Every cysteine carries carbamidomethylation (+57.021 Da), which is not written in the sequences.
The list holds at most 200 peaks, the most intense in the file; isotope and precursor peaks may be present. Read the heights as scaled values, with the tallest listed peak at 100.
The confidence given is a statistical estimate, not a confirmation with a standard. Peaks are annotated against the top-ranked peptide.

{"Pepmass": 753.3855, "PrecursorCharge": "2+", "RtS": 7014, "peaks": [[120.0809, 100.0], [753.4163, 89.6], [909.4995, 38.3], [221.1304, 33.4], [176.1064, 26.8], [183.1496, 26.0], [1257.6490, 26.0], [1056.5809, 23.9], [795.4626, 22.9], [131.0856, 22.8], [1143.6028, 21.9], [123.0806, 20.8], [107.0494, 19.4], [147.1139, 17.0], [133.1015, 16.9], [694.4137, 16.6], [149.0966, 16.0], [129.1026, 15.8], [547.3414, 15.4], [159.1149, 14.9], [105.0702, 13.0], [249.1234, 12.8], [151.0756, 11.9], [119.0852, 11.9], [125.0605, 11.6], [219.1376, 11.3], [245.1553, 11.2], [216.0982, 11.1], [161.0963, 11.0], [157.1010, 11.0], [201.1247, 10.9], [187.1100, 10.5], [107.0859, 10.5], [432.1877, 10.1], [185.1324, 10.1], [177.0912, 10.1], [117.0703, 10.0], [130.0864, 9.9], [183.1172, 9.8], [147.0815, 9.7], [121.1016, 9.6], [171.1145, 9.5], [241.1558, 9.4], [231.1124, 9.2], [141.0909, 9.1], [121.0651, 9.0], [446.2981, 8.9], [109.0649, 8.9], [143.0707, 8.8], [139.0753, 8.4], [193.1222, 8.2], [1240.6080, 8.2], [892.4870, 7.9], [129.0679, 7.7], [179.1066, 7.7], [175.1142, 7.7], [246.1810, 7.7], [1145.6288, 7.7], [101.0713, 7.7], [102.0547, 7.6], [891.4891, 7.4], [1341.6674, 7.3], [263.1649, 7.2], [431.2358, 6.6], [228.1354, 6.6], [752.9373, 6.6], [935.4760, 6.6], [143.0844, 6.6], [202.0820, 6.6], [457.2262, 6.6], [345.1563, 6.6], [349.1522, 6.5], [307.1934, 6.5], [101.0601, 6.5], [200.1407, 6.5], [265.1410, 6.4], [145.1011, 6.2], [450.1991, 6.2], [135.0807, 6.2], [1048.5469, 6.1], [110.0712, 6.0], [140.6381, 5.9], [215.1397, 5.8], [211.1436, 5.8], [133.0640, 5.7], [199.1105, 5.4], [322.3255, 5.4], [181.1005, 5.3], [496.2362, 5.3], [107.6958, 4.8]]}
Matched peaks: y1 +K at 147.11, y2 +V at 246.18, y4 +SI at 446.30, y5 +T at 547.34, y6 +F at 694.41, y7 +T at 795.46, y8 +N at 909.50, y9 +F at 1056.58, y10 +S at 1143.60, y11 +N at 1257.65, b2 +FT at 249.12, b4 +NS at 450.20, y1-H2O at 129.10, y1-NH3 at 130.09, y8-H2O at 891.49, y8-NH3 at 892.49, b2-H2O at 231.11, b3-H2O at 345.16, b4-H2O at 432.19, a2 at 221.13, int(NSF) at 349.15, immonium F at 120.08
Proposed peptide: FTNSFNTFTSIVK 99%
Elemental formula: C70H104N16O21
Precursor error: +0.2 ppm
Explained intensity: 37%
Cleavages seen: 10 of 12
Residues whose order the peaks leave open: F1-T2, S10-I11

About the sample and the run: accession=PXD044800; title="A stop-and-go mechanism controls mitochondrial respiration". This one is from Saccharomyces cerevisiae. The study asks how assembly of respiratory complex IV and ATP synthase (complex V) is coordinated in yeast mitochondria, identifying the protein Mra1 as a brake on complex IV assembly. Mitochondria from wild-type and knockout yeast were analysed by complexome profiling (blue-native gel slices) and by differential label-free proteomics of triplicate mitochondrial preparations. Recorded for this sample: material: mitochondria. Protein cleavage by trypsin. Acquisition instrument: Orbitrap Exploris 480.